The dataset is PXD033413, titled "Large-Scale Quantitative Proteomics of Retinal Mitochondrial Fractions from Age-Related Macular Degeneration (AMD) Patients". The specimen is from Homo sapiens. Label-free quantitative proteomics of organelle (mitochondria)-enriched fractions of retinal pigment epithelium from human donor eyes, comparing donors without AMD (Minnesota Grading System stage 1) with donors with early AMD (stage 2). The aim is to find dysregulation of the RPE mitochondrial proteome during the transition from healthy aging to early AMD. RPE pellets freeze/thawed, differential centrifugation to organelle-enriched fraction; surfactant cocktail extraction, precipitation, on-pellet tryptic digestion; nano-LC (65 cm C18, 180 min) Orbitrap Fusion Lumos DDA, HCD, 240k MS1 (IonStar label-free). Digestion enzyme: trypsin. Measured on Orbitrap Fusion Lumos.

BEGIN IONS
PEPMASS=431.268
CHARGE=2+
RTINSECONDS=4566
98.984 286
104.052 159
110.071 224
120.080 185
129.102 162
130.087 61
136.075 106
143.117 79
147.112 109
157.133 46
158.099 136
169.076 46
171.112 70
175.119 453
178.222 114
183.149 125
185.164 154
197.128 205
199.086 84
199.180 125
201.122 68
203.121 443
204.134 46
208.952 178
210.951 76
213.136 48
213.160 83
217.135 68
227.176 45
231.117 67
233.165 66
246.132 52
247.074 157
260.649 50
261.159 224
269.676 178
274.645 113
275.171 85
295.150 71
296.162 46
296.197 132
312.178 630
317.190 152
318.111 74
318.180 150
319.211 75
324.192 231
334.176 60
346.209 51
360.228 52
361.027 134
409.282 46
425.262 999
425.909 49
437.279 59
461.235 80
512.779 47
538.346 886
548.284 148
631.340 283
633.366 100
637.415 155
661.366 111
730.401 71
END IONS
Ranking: {"(pyro)-QLVLLHR": 0.99}
Elemental formula: C40H68N12O9 | Backbone bonds with an ion: 5 of 6 | Species: Homo sapiens
Ion assignments: [(425.26, "y3"), (538.35, "y4"), (312.18, "y2"), (175.12, "y1"), (324.19, "b3"), (110.07, "imm(H)"), (197.13, "a2"), (269.68, "y4^2+"), (637.42, "y5"), (185.16, "int(LV-CO)"), (296.20, "a3"), (199.18, "int(LL-CO)"), (213.16, "int(LV)"), (319.21, "y5^2+"), (295.15, "y2-NH3"), (437.28, "b4"), (409.28, "a4"), (227.18, "int(LL)")]